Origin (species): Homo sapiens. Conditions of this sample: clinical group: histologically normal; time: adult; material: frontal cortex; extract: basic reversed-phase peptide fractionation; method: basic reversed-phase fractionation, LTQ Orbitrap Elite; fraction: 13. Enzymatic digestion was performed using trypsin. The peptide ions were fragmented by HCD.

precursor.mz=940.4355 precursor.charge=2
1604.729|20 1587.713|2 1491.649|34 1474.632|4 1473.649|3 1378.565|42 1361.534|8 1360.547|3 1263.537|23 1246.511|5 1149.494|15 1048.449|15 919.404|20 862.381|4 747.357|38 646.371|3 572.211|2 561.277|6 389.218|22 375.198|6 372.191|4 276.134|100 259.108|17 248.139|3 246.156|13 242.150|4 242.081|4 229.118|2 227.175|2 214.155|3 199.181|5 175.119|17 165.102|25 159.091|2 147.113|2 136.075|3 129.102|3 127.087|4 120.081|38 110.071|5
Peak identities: immonium F 120.081 | immonium W 159.091 | y1 175.119 | int. II-CO 199.181 | int. QI-CO 214.155 | int. II 227.175 | int. IN(deam) 229.118 | int. QI 242.150 | y2 246.156 | a2 248.139 | b2-NH3 259.108 | b2 276.134 | b3-NH3 372.191 | y3 375.198 | b3 389.218 | y4 561.277 | y5 747.357 | y6 862.381 | y7 919.404 | y8 1048.449 | y9 1149.494 | y10-NH3 1246.511 | y10 1263.537 | y11-H2O 1360.547 | y11-NH3 1361.534 | y11 1378.565 | y12-H2O 1473.649 | y12-NH3 1474.632 | y12 1491.649 | y13-NH3 1587.713 | y13 1604.729
Candidate: FQIIN(deam)NTEGDWWEAR, 0.98
Molecular formula: C85H118N22O27
Calculated monoisotopic mass: 1878.8537 Da
Precursor mass error: +1.5 ppm
Matched intensity: 90%
Backbone bonds with an ion: 13 of 14
Protein: Tyrosine-protein kinase Yes (YES1, P07947)
Position in protein: 118-132
Order not fixed by the main ion series: F1-Q2